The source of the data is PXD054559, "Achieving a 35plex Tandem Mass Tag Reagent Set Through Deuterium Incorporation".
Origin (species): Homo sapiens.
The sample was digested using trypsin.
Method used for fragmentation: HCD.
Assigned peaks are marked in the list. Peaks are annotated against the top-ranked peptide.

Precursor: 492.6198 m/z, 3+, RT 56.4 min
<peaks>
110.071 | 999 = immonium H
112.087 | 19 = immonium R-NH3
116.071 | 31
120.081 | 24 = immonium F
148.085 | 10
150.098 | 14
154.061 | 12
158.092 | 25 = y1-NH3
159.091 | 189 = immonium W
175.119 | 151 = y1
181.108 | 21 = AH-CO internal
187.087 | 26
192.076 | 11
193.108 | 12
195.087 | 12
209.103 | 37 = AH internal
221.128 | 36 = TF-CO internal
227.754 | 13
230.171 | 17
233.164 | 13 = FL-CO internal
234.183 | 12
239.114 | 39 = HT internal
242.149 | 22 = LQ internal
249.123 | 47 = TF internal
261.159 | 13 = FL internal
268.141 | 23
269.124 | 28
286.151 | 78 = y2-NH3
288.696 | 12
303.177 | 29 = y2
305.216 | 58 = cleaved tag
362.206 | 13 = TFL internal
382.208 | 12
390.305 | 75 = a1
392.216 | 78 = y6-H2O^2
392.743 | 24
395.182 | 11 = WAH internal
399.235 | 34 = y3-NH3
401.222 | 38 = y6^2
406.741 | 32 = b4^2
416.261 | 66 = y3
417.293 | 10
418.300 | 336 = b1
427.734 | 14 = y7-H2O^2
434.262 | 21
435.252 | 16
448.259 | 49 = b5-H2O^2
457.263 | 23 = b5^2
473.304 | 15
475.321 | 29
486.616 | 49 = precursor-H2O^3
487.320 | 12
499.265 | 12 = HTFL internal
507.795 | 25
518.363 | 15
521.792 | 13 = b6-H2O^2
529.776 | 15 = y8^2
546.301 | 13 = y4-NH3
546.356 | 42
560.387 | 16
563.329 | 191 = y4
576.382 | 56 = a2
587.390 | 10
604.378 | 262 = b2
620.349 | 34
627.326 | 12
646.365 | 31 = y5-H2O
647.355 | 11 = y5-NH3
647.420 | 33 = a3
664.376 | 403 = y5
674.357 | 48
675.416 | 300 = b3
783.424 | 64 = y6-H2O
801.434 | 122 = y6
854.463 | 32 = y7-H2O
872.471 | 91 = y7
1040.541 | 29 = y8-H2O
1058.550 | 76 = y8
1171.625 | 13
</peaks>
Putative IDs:
1. (tmtpro)-LWAHTFLQR (prob. 99%)
Mods: a TMTpro tag on the N-terminus; Chemical formula: C64[13C]7H107N17[15N]2O15; Intensity explained: 88%; Backbone bonds with an ion: 8 of 8; Species: Homo sapiens; Precursor neutral mass: 1474.838 Da